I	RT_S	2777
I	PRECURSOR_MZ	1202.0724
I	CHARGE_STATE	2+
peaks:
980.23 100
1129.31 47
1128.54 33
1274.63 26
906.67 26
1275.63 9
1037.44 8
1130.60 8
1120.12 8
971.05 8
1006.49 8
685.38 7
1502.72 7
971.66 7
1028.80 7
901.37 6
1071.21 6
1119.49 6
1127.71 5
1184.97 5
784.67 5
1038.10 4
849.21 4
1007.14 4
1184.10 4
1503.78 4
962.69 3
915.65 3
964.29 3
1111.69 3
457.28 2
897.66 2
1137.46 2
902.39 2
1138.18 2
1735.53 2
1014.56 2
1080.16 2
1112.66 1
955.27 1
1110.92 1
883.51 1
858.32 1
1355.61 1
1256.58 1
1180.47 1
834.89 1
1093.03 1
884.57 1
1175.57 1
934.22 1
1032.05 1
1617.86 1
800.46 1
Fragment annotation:
b8 901.37
b8 M+1 902.39
y17-18^2 971.05
y17^2 980.23
b18^2 1006.49
y18^2 1037.44
b19^2 1071.21
b20^2 1128.54
b10 1129.31
y11 1274.63
y11 M+1 1275.63
y13 1502.72
y13 M+1 1503.78
Sequence: ISEN[Deamidated]GQRDLDRIAAQTLEEDE
Match confidence: good
PTMs: deamidation on N4; Precursor error: +4.4 ppm; Matched intensity: 65%; Stretches of unproven order: I1-E3, G5-D8, L9-D10, R11-E18

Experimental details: Source species: Saccharomyces cerevisiae. Sample conditions: material: whole cells; medium: SD medium pH 4.0 with arginine and lysine; time: 1 h; extract: SDS-PAGE gel slice, trypsin digest; silac mix: light untreated control and heavy 1 mM NaNO2. The digest was prepared with trypsin. Instrument: LTQ Orbitrap; fragmentation: CID. MS2 resolution: low (0.5 m/z tolerance).